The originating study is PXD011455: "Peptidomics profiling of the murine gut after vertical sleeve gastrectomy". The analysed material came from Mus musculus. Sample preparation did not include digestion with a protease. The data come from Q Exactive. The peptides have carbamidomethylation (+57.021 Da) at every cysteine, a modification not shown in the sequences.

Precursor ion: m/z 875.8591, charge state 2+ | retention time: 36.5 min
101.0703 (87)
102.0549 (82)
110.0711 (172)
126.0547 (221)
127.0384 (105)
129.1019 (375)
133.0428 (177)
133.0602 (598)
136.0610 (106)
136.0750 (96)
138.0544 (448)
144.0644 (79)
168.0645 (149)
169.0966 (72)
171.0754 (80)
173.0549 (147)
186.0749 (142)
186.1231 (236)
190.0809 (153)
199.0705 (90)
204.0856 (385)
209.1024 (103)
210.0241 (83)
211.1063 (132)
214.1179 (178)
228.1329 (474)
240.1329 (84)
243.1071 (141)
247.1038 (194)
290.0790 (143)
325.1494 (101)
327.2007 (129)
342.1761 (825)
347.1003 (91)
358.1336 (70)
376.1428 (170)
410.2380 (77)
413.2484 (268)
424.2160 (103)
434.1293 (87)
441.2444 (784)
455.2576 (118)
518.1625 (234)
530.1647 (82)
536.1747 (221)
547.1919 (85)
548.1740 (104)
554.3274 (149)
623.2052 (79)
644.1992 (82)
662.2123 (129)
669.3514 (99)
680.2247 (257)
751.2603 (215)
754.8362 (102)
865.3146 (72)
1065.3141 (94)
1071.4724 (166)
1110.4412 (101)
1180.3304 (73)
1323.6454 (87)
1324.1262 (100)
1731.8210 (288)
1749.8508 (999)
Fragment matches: 342.1761 (b3) | 441.2444 (b4) | 133.0602 (y1) | 228.1329 (b2) | 413.2484 (a4) | 680.2247 (y7) | 186.1231 (int. NV-CO) | 518.1625 (y5-H2O) | 536.1747 (y5) | 751.2603 (y8) | 247.1038 (y3) | 214.1179 (int. NV) | 133.0428 (immonium C(cam)) | 376.1428 (y4) | 1071.4724 (b10) | 190.0809 (y2) | 554.3274 (b5) | 173.0549 (y2-NH3) | 290.0790 (int. CE) | 243.1071 (int. QN) | 211.1063 (b2-NH3) | 662.2123 (y7-H2O) | 327.2007 (int. NVI) | 455.2576 (int. QNVI) | 424.2160 (b4-NH3) | 325.1494 (b3-NH3) | 669.3514 (b6) | 1065.3141 (y11-NH3) | 347.1003 (int. CEG) | 101.0703 (immonium Q) | 434.1293 (int. GSCE) | 102.0549 (immonium E) | 623.2052 (y6) | 865.3146 (y9) | 358.1336 (y4-H2O)
Sequences that fit:
- VQNVIDCGNAGSCEGGN: confident
Molecular formula: C66H107N23O29S2; Monoisotopic mass: 1749.7046 Da; Mass error: -0.6 ppm; Explained intensity: 59%; Bonds covered: 14 of 16; Protein match: Cathepsin Z (Ctsz, Q9WUU7); Protein's organism: Mus musculus; Observed mass: 1749.704 Da; Residues whose order the peaks leave open: V1-Q2, C7-G8